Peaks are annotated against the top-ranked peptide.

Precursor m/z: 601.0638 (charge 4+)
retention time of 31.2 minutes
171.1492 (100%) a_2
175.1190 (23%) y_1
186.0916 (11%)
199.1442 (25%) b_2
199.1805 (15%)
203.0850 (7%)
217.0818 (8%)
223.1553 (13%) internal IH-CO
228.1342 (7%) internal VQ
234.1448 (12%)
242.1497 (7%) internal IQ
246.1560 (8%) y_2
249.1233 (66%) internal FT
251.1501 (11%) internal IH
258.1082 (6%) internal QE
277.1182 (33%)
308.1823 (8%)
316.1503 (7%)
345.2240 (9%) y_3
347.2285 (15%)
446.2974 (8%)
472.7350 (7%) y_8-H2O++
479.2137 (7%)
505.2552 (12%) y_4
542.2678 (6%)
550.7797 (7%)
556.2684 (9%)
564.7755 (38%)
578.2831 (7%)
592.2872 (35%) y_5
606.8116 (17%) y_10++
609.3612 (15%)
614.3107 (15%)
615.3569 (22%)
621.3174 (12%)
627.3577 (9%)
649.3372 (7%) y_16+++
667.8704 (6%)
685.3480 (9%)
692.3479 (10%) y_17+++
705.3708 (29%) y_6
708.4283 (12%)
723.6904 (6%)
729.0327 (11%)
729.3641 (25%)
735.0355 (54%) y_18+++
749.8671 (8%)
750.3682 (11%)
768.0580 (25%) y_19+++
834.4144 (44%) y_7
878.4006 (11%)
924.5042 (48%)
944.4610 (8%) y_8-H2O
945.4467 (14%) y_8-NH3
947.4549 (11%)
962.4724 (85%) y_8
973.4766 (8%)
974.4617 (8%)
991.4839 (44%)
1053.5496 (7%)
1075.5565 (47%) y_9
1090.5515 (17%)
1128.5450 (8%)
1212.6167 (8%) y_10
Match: VVQEDRFTTIHIQELSC(+57.02)VAR [secure, 99%]
PTMs: carbamidomethylation on C17
Molecular formula: C103H169N31O33S
Mass error: +1.7 ppm
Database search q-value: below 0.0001
Organism: Aliivibrio salmonicida
Order not shown by the fragments: D5-I10
Probably co-isolated: FESEVYVLSK/2 at m/z 600.81, with y_2 234.1448, b_2 277.1182, y_3 347.2285, y_4 446.2974, y_5 609.3612, y_6 708.4283, y_8 924.5042, y_9 1053.5496

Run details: Sample species: Aliivibrio salmonicida LFI1238. Conditions of this sample: strain: LFI1238; medium: minimal medium with 1% beta-chitin as sole carbon source; time: mid-exponential phase. Proteins were subjected to digestion with trypsin. The instrument was Q Exactive, and the fragmentation method was HCD.